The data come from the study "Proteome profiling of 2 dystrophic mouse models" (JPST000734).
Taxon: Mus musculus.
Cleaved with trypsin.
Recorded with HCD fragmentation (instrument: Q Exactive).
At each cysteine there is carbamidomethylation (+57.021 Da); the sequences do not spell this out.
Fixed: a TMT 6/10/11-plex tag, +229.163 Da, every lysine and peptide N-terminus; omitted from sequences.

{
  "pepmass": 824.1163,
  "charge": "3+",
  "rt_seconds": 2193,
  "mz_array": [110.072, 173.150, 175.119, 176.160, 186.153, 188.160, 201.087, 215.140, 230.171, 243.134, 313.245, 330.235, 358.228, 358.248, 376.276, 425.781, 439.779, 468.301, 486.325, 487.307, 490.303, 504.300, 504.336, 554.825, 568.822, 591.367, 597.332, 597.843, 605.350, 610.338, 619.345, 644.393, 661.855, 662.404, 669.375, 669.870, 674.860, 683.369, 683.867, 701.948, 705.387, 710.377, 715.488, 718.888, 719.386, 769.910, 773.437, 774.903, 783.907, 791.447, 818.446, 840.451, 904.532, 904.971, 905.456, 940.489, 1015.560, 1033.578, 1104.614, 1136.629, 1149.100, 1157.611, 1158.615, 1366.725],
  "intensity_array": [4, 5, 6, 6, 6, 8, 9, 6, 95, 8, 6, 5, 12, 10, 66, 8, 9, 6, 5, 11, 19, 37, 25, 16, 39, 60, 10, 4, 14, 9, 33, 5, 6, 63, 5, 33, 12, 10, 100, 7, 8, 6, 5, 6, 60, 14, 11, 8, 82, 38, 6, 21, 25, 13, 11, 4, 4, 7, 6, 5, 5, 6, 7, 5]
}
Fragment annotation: 201.087 internal-Q(+0.98)A; 215.140 internal-EL-CO; 230.171 cleaved tag; 243.134 internal-EL; 330.235 a1; 358.228 b1; 358.248 b2^2; 376.276 y1; 439.779 b3^2; 486.325 y2-H2O; 487.307 y2-NH3; 504.300 b4^2; 504.336 y2; 568.822 b5^2; 591.367 y3; 610.338 b6-H2O^2; 619.345 b6^2; 644.393 y4-H2O; 662.404 y4; 674.860 b7-H2O^2; 683.867 b7^2; 710.377 b8-H2O^2; 715.488 b2; 719.386 b8^2; 773.437 y5-H2O; 774.903 b9-H2O^2; 783.907 b9^2; 791.447 y5; 818.446 prec-NH3^3; 840.451 b10^2; 904.532 y6; 904.971 b11^2; 940.489 b12^2; 1015.560 y7-H2O; 1033.578 y7; 1104.614 y8; 1136.629 b5; 1366.725 b7
Proposed peptide: QKYEETQ(+0.98)AELEASQK
Chance of being right: 0.99
Other contenders: none
Molecular formula: C99[13C]12H179N22[15N]3O37; Error: +2.6 ppm; Share of listed intensity explained: 80%; Bond coverage: 14 of 14; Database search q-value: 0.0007; Measured neutral mass: 2469.327 Da; Order not fixed by the main ion series: none